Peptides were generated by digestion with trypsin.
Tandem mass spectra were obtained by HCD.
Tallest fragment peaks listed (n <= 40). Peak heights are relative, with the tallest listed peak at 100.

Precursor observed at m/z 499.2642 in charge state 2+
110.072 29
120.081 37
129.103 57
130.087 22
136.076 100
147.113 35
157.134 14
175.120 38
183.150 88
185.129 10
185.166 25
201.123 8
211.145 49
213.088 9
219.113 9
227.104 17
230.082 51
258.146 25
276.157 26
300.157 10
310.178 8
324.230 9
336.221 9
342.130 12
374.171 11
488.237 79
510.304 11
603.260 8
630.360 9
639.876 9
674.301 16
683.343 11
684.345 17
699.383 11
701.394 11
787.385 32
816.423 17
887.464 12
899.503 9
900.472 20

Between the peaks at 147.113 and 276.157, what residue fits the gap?
The residue matching the gap of 129.044 is glutamate (E), residue mass 129.043.

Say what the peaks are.
mz,ion
147.113,y1 +K
276.157,y2 +E
488.237,y4 +PD
603.260,y5 +D
674.301,y6 +A
787.385,y7 +L
900.472,y8 +L
211.145,b2 +PL
324.230,b3 +L
129.103,y1-H2O
130.087,y1-NH3
258.146,y2-H2O
183.150,a2
157.134,internal LA-CO
185.129,internal LA
213.088,internal DP
300.157,internal LAD
342.130,internal PDE

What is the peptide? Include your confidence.
PLLADPDEK
Reliability: 99%

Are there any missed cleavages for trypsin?
Missed sites: 0.

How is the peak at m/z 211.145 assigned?
m/z 211.145 corresponds to b2, i.e. the first 2 residues (PL), charge 1+.